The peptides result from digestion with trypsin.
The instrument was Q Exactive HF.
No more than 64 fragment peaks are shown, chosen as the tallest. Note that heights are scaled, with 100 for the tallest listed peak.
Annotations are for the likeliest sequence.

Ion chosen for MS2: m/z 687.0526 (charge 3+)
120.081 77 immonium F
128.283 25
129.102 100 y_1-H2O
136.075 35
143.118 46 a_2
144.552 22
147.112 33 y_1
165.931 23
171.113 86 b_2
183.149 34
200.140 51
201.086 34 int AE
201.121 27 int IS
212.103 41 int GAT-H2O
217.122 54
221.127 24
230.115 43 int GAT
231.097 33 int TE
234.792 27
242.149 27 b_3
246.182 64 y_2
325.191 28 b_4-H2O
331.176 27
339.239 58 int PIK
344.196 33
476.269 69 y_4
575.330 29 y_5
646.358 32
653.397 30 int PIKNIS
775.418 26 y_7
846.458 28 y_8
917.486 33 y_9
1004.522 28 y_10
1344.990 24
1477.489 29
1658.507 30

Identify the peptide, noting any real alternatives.
  LGATFPIKNISAAEAVTEVK | 0.99

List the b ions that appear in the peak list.
b2 and b3.

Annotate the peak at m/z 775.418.
m/z: 775.418 | Ion: y_7 | Description: the last 7 residues (EAVTEVK), charge 1+

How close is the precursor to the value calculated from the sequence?
Expected m/z 687.0526; deviation -0.1 ppm.

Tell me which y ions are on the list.
y1, y2, y4, y5, y7, y8, y9 and y10.